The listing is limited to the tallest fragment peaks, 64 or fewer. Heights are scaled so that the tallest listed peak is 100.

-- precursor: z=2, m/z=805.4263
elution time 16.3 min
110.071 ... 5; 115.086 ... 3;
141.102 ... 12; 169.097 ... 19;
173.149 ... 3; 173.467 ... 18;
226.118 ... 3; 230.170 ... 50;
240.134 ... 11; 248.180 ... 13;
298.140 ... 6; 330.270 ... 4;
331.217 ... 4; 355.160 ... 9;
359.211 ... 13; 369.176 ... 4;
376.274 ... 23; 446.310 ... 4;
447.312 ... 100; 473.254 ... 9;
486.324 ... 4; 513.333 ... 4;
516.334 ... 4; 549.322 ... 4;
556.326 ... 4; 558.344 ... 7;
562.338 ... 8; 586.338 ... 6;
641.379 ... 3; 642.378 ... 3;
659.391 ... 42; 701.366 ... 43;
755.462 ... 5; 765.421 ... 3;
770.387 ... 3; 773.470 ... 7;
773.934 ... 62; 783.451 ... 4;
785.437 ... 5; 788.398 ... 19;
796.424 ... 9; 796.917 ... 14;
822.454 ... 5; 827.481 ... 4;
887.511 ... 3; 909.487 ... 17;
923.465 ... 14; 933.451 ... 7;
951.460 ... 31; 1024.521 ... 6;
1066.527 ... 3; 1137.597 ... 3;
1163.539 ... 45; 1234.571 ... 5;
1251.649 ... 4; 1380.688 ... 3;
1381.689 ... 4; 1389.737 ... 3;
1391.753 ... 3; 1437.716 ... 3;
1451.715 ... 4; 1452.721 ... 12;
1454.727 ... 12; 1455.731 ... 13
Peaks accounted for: 230.17 cleaved tag, 331.22 a1, 359.21 b1, 376.27 y1, 447.31 y2, 473.25 b2, 558.34 a3, 562.34 y3, 586.34 b3, 641.38 y4-H2O, 659.39 y4, 701.37 b4, 770.39 b5-H2O, 788.40 b5, 796.42 parent-H2O++, 796.92 parent-NH3++, 822.45 y5, 909.49 y6, 923.47 a6, 933.45 b6-H2O, 951.46 b6, 1024.52 y7, 1137.60 y8, 1163.54 b8, 1234.57 b9, 1251.65 y9
ID: [TMT6plex]-ENLDSYPN[Deamidated]AK[TMT6plex]
Confidence in the match: 0.99
Elemental formula: C65[13C]8H114N14[15N]2O24
Monoisotopic mass: 1608.8401 Da
Precursor mass error: -1.3 ppm
Explained intensity: 63%
Bond coverage: 9 of 9
From protein: 2-oxoglutarate dehydrogenase, mitochondrial (CTHT_0001270, G0RZ09)
Location: 955-964
Species: Chaetomium thermophilum
Order not fixed by the main ion series: none

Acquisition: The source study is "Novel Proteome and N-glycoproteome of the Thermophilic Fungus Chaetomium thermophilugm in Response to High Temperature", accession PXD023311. Taxon: Thermochaetoides thermophila. Conditions of this sample: strain: CGMCC 3.17990; material: mycelium; medium: CCM medium; time: 3 days growth; temperature: 30, 50 and 55 °C mixed in one TMT set; fraction: 3. Protease for the digest: trypsin. Instrument: Q Exactive Plus (fragmentation by HCD).